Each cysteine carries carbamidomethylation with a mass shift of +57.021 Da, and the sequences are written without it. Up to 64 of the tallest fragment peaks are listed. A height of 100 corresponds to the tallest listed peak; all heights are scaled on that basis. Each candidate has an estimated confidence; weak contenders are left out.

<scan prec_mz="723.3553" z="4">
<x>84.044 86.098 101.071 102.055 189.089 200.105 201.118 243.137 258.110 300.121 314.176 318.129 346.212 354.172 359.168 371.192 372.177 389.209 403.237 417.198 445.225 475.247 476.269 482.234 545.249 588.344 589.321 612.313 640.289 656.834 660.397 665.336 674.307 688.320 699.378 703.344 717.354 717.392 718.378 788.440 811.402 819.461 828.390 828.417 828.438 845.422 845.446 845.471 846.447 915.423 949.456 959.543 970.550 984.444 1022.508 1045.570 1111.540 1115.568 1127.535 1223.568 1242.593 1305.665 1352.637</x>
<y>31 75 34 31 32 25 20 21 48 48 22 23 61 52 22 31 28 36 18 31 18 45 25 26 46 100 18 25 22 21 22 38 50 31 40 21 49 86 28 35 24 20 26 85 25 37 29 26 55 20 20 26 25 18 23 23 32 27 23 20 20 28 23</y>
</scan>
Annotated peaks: 346.212: y3, 475.247: y4, 588.344: y5, 717.392: y6, 845.446: y7, 1045.570: y9, 189.089: b2, 318.129: b3, 417.198: b4, 545.249: b5, 674.307: b6, 699.378: y6-H2O, 828.417: y7-NH3, 1115.568: y10-NH3, 300.121: b3-H2O, 389.209: a4, 314.176: int. LEA, 372.177: int. ELE, 84.044: immonium E-H2O, 86.098: immonium L/I, 101.071: immonium Q, 102.055: immonium E
Best hit: TSEVQELQNDLDRETSSLQELEAQK
Certainty: highly likely
Modified residues: none; Monoisotopic mass: 2889.3840 Da; Precursor mass error: +2.8 ppm; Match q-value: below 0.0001; Protein match: Epidermal growth factor receptor substrate 15-like 1 (EPS15L1, Q9UBC2)

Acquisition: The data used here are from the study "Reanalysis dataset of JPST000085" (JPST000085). The sample material stems from Homo sapiens. iPSC (585A1) protein digest analysed without prefractionation on a 2-m monolithic silica C18 capillary column, TripleTOF 5600; searched with ProteinPilot, X!Tandem and Comet against UniProt/Swiss-Prot human, 1% FDR. Sample conditions: strain: 585A1 induced pluripotent stem cell line; material: cells. Proteins were digested with trypsin. Analysis was carried out on TripleTOF 5600.